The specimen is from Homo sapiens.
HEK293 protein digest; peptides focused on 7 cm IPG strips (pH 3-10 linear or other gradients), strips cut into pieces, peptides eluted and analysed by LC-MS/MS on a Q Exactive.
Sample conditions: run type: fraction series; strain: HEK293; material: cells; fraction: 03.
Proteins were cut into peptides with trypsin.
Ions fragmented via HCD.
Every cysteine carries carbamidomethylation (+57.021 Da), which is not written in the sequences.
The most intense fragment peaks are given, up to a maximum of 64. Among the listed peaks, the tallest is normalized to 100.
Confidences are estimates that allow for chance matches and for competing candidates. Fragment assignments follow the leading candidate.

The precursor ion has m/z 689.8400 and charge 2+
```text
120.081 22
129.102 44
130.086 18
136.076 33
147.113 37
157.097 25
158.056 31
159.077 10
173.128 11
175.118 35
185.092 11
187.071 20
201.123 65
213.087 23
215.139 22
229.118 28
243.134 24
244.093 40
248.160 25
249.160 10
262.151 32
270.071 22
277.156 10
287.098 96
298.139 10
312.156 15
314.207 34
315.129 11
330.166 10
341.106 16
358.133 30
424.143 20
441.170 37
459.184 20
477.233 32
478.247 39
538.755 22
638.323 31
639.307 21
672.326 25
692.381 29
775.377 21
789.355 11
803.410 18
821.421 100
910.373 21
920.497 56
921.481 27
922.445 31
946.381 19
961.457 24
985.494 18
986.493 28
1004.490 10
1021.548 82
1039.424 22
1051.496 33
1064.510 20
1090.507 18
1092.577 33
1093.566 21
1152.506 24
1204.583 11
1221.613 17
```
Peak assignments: y1 (147.113); y2 (248.160); y4 (478.247); y6 (692.381); y7 (821.421); y8 (920.497); y9 (1021.548); y10 (1092.577); y11 (1221.613); b1 (158.056); b2 (287.098); b3 (358.133); b4 (459.184); y1-H2O (129.102); y1-NH3 (130.086); y7-H2O (803.410); y11-NH3 (1204.583); b2-NH3 (270.071); b3-NH3 (341.106); b4-H2O (441.170); int(TV-CO) (173.128); int(TV) (201.123); int(TL) (215.139); int(VE) (229.118); int(TVE-H2O) (312.156); int(TVE) (330.166)
Proposed peptides:
#1 [Carbamyl]-NEATVETLTETK	almost certain
Calculated monoisotopic mass: 1377.6624 Da | Matched intensity: 52% | Protein: ATP-dependent RNA helicase DDX24 (DDX24, Q9GZR7) | Location: 556-567 | Taxon: Homo sapiens